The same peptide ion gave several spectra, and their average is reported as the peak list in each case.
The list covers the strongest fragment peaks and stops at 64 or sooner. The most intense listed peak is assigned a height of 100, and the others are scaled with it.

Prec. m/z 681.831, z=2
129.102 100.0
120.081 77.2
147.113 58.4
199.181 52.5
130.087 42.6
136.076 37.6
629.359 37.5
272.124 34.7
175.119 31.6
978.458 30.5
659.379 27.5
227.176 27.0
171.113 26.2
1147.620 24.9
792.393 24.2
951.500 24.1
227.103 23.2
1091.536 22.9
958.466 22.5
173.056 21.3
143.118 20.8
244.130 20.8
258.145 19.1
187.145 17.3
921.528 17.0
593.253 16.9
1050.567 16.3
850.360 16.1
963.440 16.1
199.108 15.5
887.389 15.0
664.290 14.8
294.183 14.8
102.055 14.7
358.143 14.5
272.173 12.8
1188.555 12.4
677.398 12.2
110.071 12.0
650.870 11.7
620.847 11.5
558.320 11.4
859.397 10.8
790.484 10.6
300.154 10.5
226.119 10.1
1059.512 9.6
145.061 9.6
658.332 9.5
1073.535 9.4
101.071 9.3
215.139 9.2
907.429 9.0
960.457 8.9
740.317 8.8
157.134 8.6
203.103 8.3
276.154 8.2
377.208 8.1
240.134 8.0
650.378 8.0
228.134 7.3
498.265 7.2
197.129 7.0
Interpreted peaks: imm(E) = 102.055 | imm(F) = 120.081 | y1-H2O = 129.102 | y1-NH3 = 130.087 | a2 = 145.061 | y1 = 147.113 | b2 = 173.056 | a3 = 244.130 | y2-H2O = 258.145 | b3 = 272.124 | y2 = 276.154 | y3 = 377.208 | b6 = 593.253 | b7 = 740.317 | a8 = 859.397 | b8 = 887.389 | y7 = 907.429 | y8-H2O = 960.457 | y8 = 978.458 | y9-H2O = 1073.535 | y9 = 1091.536
Best candidate: DGVIADFFVTEK, carrying a sodium ion in place of a proton (+21.982 Da) at an undetermined site (secure, 99%)
From protein: Cell shape-determining protein MreB (mreB, P0A9X4)
Residues: 78-89
Organism: Escherichia coli

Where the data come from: Organism of origin: Escherichia coli. Precursors were fragmented using HCD.